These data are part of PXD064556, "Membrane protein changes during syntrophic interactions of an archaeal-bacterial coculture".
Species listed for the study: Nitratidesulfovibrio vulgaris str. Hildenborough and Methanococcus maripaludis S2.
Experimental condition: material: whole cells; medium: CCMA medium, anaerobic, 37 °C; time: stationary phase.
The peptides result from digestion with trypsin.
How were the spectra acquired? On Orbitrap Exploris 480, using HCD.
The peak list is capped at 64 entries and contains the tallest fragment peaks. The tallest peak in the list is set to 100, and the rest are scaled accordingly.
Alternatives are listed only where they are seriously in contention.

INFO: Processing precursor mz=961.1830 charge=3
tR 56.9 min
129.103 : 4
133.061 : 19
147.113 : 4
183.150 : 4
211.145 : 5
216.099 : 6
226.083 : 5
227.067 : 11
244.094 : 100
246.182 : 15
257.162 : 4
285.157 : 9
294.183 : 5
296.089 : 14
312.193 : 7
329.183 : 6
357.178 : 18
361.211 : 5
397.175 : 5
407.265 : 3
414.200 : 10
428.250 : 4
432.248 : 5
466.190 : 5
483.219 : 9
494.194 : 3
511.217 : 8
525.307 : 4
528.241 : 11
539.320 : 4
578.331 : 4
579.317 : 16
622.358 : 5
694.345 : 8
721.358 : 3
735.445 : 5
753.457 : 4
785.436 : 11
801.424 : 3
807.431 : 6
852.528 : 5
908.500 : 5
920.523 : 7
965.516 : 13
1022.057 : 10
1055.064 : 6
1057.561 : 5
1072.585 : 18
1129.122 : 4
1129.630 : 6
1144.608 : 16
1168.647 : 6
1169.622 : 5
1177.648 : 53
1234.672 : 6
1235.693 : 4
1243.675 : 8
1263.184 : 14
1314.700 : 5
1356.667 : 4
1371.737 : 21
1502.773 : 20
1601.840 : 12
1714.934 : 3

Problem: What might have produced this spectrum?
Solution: DQIGNPLTINTLVMGAVSHLLDFADVK
Confidence: confident, 99%

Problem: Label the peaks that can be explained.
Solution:
- 244.094: b2
- 1177.648: y22(2+)
- 1371.737: y13
- 1502.773: y14
- 1072.585: y20(2+)
- 357.178: b3
- 579.317: y5
- 1144.608: y10
- 246.182: y2
- 1263.184: y24(2+)
- 965.516: y18(2+)
- 1601.840: y15
- 227.067: b2-17
- 528.241: b5
- 414.200: b4
- 1022.057: y19(2+)
- 285.157: int IGN
- 1243.675: y11
- 511.217: b5-17
- 694.345: y6
- 312.193: int PLT
- 920.523: y8
- 329.183: a3
- 1168.647: y22-18(2+)
- 216.099: a2
- 1234.672: y23(2+)
- 1129.630: y21(2+) iso1
- 807.431: y7
- 908.500: y17(2+)
- 1314.700: y12
- 226.083: b2-18
- 397.175: b4-17
- 211.145: int PL
- 432.248: y4
- 294.183: int PLT-18
- 361.211: y3
- 147.113: y1
- 183.150: int PL-28
- 539.320: int PLTIN
- 129.103: y1-18
- 1129.122: y21(2+)
- 428.250: int NTLV
- 721.358: b7-17
- 1714.934: y16
- 801.424: y15(2+)

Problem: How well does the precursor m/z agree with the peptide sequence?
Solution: Calc. m/z 961.1758, error +7.5 ppm.

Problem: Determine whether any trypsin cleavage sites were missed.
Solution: Missed sites: 0.

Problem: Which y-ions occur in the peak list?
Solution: y1, y2, y3, y4, y5, y6, y7, y8, y10, y11, y12, y13, y14, y15, y16, y17, y18, y19, y20, y21, y22, y23 and y24.